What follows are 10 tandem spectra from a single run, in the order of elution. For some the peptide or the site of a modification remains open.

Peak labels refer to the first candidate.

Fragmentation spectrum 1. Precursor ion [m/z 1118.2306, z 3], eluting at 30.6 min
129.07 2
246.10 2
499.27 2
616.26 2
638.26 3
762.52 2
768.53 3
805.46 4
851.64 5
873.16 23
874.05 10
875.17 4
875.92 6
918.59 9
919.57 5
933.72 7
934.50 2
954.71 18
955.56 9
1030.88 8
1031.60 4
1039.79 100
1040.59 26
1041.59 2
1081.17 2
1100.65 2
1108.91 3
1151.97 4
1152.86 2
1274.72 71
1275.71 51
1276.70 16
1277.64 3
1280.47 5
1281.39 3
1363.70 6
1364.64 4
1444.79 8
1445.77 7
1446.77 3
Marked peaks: 1039.79 is y20^2, 1274.72 is b14, 805.46 is y7
Interpretation: VPLGSSSSSANSVTSPSSNVTAGTSQRSPGLIYR as its M+1 isotope (weak, 50%); else something unlisted (weak, 50%)

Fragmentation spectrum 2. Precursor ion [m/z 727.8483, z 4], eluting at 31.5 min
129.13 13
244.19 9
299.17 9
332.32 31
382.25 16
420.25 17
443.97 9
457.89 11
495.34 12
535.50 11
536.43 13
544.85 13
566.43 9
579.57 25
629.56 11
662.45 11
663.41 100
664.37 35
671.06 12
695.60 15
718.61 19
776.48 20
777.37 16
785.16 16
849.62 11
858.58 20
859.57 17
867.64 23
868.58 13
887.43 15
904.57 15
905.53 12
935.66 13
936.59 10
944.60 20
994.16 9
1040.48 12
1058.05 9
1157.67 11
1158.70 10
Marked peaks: 663.41 is y5-17, 664.37 is y5-17 M+1, 129.13 is y1-18, 662.45 is y5-18
Interpretation: QEDENFNSLLQNGVNLNNSPEEKFK as its M+1 isotope (very weak, 25%); else QEDENFNSLLQN(deam)GVNLNNSPEEKFK (very weak, 15%); else QEDENFN(deam)SLLQNGVNLNNSPEEKFK (very weak, 5%); else something unlisted (weak, 55%)

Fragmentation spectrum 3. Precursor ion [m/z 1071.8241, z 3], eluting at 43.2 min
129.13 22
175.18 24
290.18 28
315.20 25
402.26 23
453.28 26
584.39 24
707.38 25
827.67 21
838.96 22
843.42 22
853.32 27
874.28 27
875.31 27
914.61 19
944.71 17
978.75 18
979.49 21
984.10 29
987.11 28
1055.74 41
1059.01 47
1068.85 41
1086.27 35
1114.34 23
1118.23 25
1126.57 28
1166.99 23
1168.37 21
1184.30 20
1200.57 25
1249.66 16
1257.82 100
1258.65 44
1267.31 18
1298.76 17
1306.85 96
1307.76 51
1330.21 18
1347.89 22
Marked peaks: 1257.82 is y26-98^2 or y25^2, 1306.85 is y26^2, 707.38 is y7, 315.20 is b3, 175.18 is y1, 584.39 is b6-18, 402.26 is b4
Interpretation: NSLSSLPTYSTGGAEPTTNS(ph)PGGHLPSHGPGR (weak, 60%); else NSLSSLPTYSTGGAEPTT(ph)NSPGGHLPSHGPGR (very weak, 5%); else NSLSSLPTYSTGGAEPT(ph)TNSPGGHLPSHGPGR (very weak, 5%); else something unlisted (very weak, 30%)

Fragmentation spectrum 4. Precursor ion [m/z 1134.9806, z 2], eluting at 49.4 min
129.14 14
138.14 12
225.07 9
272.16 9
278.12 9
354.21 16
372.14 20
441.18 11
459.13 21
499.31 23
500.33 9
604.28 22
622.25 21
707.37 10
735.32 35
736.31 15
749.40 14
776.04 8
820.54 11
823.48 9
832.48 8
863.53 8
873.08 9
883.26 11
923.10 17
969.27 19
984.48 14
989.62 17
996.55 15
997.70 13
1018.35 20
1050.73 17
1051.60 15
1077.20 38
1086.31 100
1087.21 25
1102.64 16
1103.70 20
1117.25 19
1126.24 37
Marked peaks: 1086.31 is precursor-98^2, 1126.24 is precursor-18^2, 735.32 is b6, 604.28 is b5-18, 622.25 is b5, 459.13 is b4, 372.14 is b3, 354.21 is b3-18, 996.55 is b17^2, 736.31 is b6 M+1, 749.40 is y7, 820.54 is y8, 441.18 is b4-18, 707.37 is a6, 278.12 is y3, 832.48 is b15-98^2
Interpretation: FSHSYLS(ph)DSDTEAKLTETSA (moderate, 70%); else FSHSYLSDS(ph)DTEAKLTETSA (very weak, 20%)

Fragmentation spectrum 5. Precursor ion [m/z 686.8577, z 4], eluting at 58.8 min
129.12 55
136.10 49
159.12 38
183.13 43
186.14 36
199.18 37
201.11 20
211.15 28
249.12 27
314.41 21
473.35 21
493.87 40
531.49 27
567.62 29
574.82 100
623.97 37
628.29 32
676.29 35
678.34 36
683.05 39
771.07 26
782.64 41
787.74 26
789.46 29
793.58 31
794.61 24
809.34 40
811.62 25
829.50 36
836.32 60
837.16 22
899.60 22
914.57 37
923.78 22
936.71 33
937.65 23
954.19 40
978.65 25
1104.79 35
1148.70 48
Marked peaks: 574.82 is y10^2, 129.12 is y1-18, 1148.70 is y10, 809.34 is y14^2, 914.57 is y8, 186.14 is y3^2, 628.29 is b13^2, 789.46 is b16-18^2, 531.49 is y9^2
Interpretation: GGSSPEALNSLLKRQGSFSEDVISHK as its M+1 isotope (strong, 85%); else something unlisted (very weak, 15%)
Bond coverage: 6 of 25
Residues whose order the peaks leave open: G1-L12, R14-G16, S19-I23, S24-K26

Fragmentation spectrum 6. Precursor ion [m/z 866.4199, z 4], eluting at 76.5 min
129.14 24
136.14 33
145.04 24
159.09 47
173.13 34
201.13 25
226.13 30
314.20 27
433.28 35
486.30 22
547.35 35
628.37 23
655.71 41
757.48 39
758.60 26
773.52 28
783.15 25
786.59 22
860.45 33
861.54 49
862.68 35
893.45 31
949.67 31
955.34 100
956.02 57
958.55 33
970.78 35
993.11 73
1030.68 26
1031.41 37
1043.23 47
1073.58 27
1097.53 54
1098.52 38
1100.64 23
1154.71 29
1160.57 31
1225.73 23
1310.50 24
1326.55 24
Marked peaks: 955.34 is y25^3, 993.11 is y26^3, 1097.53 is y29^3, 159.09 is imm(W), 757.48 is y7, 433.28 is y4, 173.13 is b2, 958.55 is y9, 893.45 is y24^3, 1160.57 is y11, 949.67 is b17^2, 226.13 is b3-18, 1073.58 is y10, 1030.68 is y27^3, 783.15 is y14^2, 129.14 is y1-18, 145.04 is a2, 1225.73 is y22^2, 486.30 is b5
Interpretation: ATAELIWLNGKEEEELACDWSDSNPNISAKK as its M+1 isotope (strong, 85%); else something unlisted (very weak, 15%)
Bond coverage: 12 of 30
Residues whose order the peaks leave open: A1-T2, A3-E4, L8-N9, G10-A17, C18-W20, S23-N24, P25-I27, S28-K31

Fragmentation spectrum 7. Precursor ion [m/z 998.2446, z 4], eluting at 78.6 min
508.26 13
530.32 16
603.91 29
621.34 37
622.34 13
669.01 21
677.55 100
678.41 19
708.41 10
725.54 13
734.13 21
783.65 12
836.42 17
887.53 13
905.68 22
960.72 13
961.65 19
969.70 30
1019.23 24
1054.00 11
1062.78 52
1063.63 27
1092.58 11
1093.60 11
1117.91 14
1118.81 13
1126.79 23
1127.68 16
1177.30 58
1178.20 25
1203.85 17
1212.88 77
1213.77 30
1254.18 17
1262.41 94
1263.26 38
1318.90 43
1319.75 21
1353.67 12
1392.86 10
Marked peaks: 677.55 is b11^2, 1262.41 is y22^2, 1212.88 is y21^2, 1177.30 is y20^2, 1062.78 is y18^2, 1318.90 is y23^2, 621.34 is b5, 969.70 is y16^2, 603.91 is b10^2, 1019.23 is y17^2, 1126.79 is y19^2, 905.68 is y15^2, 734.13 is b12^2, 836.42 is b7, 530.32 is y4, 622.34 is b5 M+1, 508.26 is b4, 1353.67 is b11, 783.65 is b13^2, 1092.58 is b9, 708.41 is b6
Interpretation: HQELLSQQQNFIVATQSVQSFLDQHSHNLTPEER as its M+1 isotope (moderate, 65%); else HQELLSQQQNFIVATQSVQSFLDQHSHN(deam)LTPEER (very weak, 5%); else HQELLSQQQNFIVATQSVQ(deam)SFLDQHSHNLTPEER (very weak, 5%); else HQELLSQQQNFIVATQSVQSFLDQ(deam)HSHNLTPEER (very weak, 5%); else something unlisted (very weak, 20%)

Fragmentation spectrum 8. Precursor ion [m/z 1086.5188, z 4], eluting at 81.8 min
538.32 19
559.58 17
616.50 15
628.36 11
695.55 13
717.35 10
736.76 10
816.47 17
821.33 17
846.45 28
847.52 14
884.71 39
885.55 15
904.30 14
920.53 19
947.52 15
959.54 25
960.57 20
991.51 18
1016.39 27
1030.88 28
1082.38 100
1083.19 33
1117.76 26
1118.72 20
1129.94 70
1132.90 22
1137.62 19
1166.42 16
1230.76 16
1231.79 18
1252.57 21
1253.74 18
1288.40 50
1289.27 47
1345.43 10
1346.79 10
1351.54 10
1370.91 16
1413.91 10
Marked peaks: 1082.38 is precursor-18^4, 1288.40 is b24^2, 884.71 is y16^2, 1030.88 is y9, 846.45 is y7, 1117.76 is y10, 959.54 is y8, 1132.90 is y21^2, 1252.57 is y35^3, 1118.72 is y10 M+1, 1137.62 is b21^2, 1231.79 is b23^2, 559.58 is y10^2, 816.47 is b7, 1166.42 is b22^2, 1230.76 is y11, 947.52 is b8, 616.50 is y5, 847.52 is y7 M+1, 736.76 is y20^3, 717.35 is b6
Interpretation: SREESQVMGTGN(deam)LQSTMLEGHGMNPPDLDLSAIDDKILSR (very weak, 30%); else SREESQVMGTGNLQ(deam)STMLEGHGMNPPDLDLSAIDDKILSR (very weak, 30%); else SREESQVMGTGNLQSTMLEGHGMN(deam)PPDLDLSAIDDKILSR (very weak, 15%); else something unlisted (very weak, 25%)

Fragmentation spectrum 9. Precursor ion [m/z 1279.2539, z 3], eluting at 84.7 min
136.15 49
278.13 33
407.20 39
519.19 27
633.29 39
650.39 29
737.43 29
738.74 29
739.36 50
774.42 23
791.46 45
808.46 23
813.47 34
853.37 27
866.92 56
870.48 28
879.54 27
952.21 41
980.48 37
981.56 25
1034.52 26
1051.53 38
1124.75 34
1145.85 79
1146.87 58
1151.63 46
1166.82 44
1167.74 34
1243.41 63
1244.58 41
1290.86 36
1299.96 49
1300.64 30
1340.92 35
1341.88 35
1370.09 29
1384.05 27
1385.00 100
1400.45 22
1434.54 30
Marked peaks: 1385.00 is y24^2, 739.36 is y19^3 or y12^2, 136.15 is imm(Y), 1151.63 is y20^2, 407.20 is y3 or b3, 1290.86 is y22^2, 1340.92 is y23^2 or b24-18^2, 813.47 is b6, 278.13 is b2, 1434.54 is y25^2, 650.39 is b5, 870.48 is b7, 519.19 is b4-17 or y4-17, 853.37 is b7-17
Interpretation: YNEENYGVVSTYDSSLSSYTVPLERDN(deam)SEEFLK (very weak, 20%); else YNEENYGVVSTYDSSLSSYTVPLER(cit)DNSEEFLK (very weak, 10%); else something unlisted (moderate, 70%)

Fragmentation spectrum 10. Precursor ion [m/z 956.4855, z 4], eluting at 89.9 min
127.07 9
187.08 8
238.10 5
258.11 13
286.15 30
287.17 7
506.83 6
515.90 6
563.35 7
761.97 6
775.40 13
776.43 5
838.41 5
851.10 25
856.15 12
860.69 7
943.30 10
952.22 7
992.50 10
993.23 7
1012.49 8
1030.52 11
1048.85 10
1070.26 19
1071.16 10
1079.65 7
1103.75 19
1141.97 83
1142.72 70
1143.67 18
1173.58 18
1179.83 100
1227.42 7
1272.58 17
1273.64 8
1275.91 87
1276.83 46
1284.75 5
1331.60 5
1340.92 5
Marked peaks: 1179.83 is y34^3, 1275.91 is y24^2, 1141.97 is y21^2, 286.15 is b2, 851.10 is y24^3, 1272.58 is b12, 775.40 is b7, 258.11 is a2, 1030.52 is b10, 943.30 is y17^2 or b9, 992.50 is y18^2, 1273.64 is b12 M+1, 1012.49 is b10-18, 1227.42 is y23^2, 515.90 is b10^2, 776.43 is b7 M+1
Interpretation: REPSFASPASLEPGLPSDVLFTSTCTFPSSTLPARR as its M+1 isotope (strong, 90%)
Bond coverage: 7 of 35
Residues whose order the peaks leave open: R1-E2, P3-S7, P8-S10, L11-E12, G14-L15, P16-D18, V19-R36

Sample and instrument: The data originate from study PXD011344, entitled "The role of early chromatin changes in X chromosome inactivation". Sample from Mus musculus. Nuclear extracts, anti-FLAG M2 magnetic bead IP, on-bead trypsin/LysC digestion, C18 StageTip desalting; nano-LC on 50 cm C18 column, 100 min gradient, Orbitrap Fusion with HCD fragmentation and ion trap MS2; label-free quantification. Recorded for this sample: strain: TX1072 female embryonic stem cell line or derived clone; material: embryonic stem cell nuclear extract; extract: anti-FLAG immunoprecipitation, on-bead digest. Digest: trypsin. Note that the data were acquired on Orbitrap Fusion with HCD fragmentation. Fragment masses are of low resolution, good to about 0.5 m/z.